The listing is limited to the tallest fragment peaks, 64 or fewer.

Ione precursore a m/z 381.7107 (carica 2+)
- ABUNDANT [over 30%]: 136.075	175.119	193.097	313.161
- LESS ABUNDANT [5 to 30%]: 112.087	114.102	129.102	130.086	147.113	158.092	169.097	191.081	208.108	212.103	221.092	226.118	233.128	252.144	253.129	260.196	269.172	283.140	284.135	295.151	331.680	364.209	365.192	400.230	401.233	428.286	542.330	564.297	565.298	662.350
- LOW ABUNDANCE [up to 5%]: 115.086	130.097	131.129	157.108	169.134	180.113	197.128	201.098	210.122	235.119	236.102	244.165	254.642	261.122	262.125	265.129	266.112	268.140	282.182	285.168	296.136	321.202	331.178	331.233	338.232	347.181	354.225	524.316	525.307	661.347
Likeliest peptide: GYNPALK
Certainty: medium
What each peak is:
147.113: y(1)
260.196: y(2)
331.233: y(3)
428.286: y(4)
542.330: y(5)
221.092: b(2)
129.102: y(1)-H2O
130.086: y(1)-NH3
525.307: y(5)-NH3
193.097: a(2)
282.182: internal PAL
283.140: internal NPA
136.075: Imm-Y

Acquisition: Peptides were generated by digestion with trypsin. Source instrument: Orbitrap Exploris 480.